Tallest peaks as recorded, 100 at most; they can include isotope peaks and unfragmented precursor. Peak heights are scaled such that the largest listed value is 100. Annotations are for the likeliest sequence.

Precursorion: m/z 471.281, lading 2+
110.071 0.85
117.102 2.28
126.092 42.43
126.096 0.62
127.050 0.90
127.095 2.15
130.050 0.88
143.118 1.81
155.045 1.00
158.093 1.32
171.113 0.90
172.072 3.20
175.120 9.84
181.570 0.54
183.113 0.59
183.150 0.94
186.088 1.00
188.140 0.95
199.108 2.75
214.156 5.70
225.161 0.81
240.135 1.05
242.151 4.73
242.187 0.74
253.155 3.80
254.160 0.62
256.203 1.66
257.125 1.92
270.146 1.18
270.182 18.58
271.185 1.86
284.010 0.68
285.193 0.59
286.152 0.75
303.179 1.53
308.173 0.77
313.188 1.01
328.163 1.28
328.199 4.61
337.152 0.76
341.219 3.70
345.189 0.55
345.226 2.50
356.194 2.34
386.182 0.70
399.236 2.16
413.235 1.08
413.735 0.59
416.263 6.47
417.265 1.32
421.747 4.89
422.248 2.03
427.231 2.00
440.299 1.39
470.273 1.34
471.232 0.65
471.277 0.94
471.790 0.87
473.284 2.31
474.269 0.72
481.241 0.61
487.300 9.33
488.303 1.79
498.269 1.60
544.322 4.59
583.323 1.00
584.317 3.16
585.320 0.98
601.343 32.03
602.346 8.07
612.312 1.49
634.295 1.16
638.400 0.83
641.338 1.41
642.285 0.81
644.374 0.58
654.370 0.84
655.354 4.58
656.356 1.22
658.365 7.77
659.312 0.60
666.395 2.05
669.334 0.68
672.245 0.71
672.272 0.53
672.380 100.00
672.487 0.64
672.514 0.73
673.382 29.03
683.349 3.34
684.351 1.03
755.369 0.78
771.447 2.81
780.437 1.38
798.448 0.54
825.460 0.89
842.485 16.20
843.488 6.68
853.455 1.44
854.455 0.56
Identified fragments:
m/z 126.092: immonium K(ac)-NH3
m/z 127.095: immonium K(ac)-NH3 isotope
m/z 143.118: immonium K(ac)
m/z 158.093: y1-NH3+
m/z 175.120: y1+
m/z 186.088: int AN
m/z 214.156: int K[Acetyl]A-CO
m/z 242.151: int K[Acetyl]A
m/z 242.187: a2+
m/z 253.155: b2-NH3+
m/z 254.160: b2-NH3+ isotope
m/z 257.125: int ANA
m/z 270.182: b2+
m/z 271.185: b2+ isotope
m/z 313.188: int AAK[Acetyl]
m/z 328.163: int ANAA
m/z 328.199: y2-NH3+
m/z 341.219: b3+
m/z 345.226: y2+
m/z 356.194: int K[Acetyl]AN
m/z 399.236: y3-NH3+
m/z 413.235: y7-NH3++
m/z 413.735: y7-NH3++ isotope
m/z 416.263: y3+
m/z 417.265: y3+ isotope
m/z 421.747: y7++
m/z 422.248: y7++ isotope
m/z 427.231: int K[Acetyl]ANA
m/z 487.300: y4+
m/z 488.303: y4+ isotope
m/z 584.317: y5-NH3+
m/z 585.320: y5-NH3+ isotope
m/z 601.343: y5+
m/z 602.346: y5+ isotope
m/z 655.354: y6-NH3+
m/z 656.356: y6-NH3+ isotope
m/z 672.380: y6+
m/z 673.382: y6+ isotope
m/z 825.460: y7-NH3+
m/z 842.485: y7+
m/z 843.488: y7+ isotope
Best match: VK[Acetyl]ANAAK[Acetyl]R (prob. 90%)
Mods: acetylation on K2 and acetylation on K7
Formula: C40H72N14O12
Calculated monoisotopic mass: 940.5454 Da
Share of listed intensity explained: 82%
Backbone bonds with an ion: 7 of 7
Measured neutral mass: 940.547 Da

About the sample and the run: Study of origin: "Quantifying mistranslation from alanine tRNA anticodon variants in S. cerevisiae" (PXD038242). Taxon: Saccharomyces cerevisiae. Recorded for this sample: material: cells; medium: medium lacking leucine and uracil. The proteins underwent trypsin digestion. Instrument: Orbitrap Eclipse, HCD.